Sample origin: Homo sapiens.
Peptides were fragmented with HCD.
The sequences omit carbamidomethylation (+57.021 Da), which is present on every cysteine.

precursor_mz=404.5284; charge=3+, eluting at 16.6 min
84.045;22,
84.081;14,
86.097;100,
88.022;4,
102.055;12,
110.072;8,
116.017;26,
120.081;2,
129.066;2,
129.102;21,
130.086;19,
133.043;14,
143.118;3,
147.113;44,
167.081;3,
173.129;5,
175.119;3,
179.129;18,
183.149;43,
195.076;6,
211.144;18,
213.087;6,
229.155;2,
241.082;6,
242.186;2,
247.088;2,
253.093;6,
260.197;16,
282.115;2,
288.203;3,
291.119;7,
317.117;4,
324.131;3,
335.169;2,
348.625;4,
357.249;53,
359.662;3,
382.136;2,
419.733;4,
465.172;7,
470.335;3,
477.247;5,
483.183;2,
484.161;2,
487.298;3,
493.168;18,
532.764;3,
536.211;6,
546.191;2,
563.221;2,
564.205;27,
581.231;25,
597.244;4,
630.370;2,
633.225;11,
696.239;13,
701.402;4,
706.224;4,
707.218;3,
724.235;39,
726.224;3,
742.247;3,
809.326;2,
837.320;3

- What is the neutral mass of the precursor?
  (m/z − 1.00728) × 3 = 1210.563 Da.

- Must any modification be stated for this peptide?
  No modification to report.

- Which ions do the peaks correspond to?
  147.113 y1; 260.197 y2; 357.249 y3; 179.129 y3(2+); 470.335 y4; 630.370 y5; 701.402 y6; 419.733 y7(2+); 477.247 y8(2+); 742.247 b6; 129.102 y1-H2O; 130.086 y1-NH3; 242.186 y2-H2O; 532.764 y9-H2O(2+); 241.082 b2-H2O; 493.168 b4-H2O; 247.088 b4-H2O(2+); 564.205 b5-H2O; 724.235 b6-H2O; 837.320 b7-H2O; 102.055 a1; 183.149 int. IP-CO; 211.144 int. IP; 253.093 int. DH; 324.131 int. DHA; 382.136 int. EDH; 484.161 int. DHAC; 84.045 E-H2O immonium; 84.081 K-NH3 immonium; 86.097 L/I immonium; 110.072 H immonium; 133.043 C(cam) immonium

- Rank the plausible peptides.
  EEDHACIPIK, probability 0.99

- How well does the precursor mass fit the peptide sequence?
  Taking 404.5290 as the calculated m/z, the error equals -1.5 ppm.

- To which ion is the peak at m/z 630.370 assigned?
  The annotation at m/z 630.370 is y5, which stands for the last 5 residues (CIPIK), charge 1+.

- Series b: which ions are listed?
  b6.